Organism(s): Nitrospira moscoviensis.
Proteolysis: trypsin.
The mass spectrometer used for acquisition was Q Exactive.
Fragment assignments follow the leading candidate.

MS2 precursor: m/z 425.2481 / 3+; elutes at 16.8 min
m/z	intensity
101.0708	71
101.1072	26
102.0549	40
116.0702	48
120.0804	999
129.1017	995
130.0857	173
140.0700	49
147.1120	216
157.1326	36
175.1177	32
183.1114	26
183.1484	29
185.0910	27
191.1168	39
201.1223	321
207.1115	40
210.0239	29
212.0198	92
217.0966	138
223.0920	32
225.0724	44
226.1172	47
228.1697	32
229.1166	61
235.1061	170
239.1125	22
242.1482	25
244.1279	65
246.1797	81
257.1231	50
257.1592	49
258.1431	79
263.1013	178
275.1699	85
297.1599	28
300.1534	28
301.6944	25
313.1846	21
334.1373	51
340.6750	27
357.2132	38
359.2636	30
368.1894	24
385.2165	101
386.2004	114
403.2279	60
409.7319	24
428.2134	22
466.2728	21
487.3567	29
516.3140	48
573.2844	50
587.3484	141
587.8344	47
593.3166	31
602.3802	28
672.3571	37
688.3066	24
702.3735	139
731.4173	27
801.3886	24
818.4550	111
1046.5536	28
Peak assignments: 147.11 (y1 +K), 246.18 (y2 +V), 359.26 (y3 +I), 487.36 (y4 +K), 602.38 (y5 +D), 301.69 (y5++), 731.42 (y6 +E), 818.46 (y7 +S), 409.73 (y7++), 466.27 (y8++ +L), 1046.55 (y9 +D), 587.83 (y10++ +K), 228.17 (b2 +VK), 672.36 (b6), 129.10 (y1-H2O), 130.09 (y1-NH3), 357.21 (y6-H2O++), 101.11 (imm. K), 102.05 (imm. E)
Best candidate: VKDLSEDKIVK [secure, 99%]
Modified residues: none; Molecular formula: C56H100N14O19; Monoisotopic mass: 1272.7289 Da; Mass error: -5.1 ppm; Protein match: Small ribosomal subunit protein uS13 (rpsM, A0A0K2G9N0); Protein positions: 45-55; Organism: Nitrospira moscoviensis; Observed mass: 1272.722 Da; Order taken from the database: none